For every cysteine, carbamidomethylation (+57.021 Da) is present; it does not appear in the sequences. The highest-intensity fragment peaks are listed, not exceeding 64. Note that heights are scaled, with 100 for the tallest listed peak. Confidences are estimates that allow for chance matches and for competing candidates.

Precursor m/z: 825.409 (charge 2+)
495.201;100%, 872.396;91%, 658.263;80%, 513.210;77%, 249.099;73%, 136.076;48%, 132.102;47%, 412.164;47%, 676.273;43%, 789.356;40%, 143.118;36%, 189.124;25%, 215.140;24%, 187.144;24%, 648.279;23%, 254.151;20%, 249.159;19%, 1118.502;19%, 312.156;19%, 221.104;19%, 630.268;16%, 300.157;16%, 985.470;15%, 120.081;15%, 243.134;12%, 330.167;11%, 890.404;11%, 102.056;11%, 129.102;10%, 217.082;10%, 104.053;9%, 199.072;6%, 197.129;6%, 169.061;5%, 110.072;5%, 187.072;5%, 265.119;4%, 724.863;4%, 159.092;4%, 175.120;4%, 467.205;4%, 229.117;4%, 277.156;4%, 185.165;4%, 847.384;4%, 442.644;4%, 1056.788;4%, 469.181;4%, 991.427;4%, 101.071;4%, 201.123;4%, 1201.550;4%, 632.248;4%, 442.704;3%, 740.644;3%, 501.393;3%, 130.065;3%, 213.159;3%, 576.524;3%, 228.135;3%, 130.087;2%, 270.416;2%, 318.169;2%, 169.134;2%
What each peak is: imm Q at 101.07, imm E at 102.06, imm H at 110.07, y1 at 132.10, imm Y at 136.08, int EG-H2O at 169.06, int EG at 187.07, int LT-CO at 187.14, y2 at 189.12, int LT-H2O at 197.13, int DT-H2O at 199.07, int ID-CO at 201.12, int LT at 215.14, int DT at 217.08, a2 at 221.10, int ID at 229.12, int IE at 243.13, b2 at 249.10, int YL-CO at 249.16, int YT at 265.12, int YL at 277.16, y3-H2O at 300.16, int TID-H2O at 312.16, y3 at 318.17, int TID at 330.17, b3 at 412.16, b4-H2O at 495.20, b4 at 513.21, a5 at 648.28, b5-H2O at 658.26, b5 at 676.27, b6 at 789.36, b7-H2O at 872.40, b7 at 890.40, b8-H2O at 985.47, b10-H2O at 1201.55
Proposed sequence: [Gln->pyro-Glu]-QHYTYLTIDTIEGI (99%)
Modified residues: cyclisation to pyroglutamate on the N-terminus; Molecular formula: C76H112N16O25; Bonds covered: 9 of 13; Protein: Large ribosomal subunit protein bL21 (rplU, A0A0B7GVC2); Precursor neutral mass: 1648.803 Da

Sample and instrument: The sample: material: cell pellet. Cleavage enzyme: trypsin. For these measurements the instrument was Q Exactive.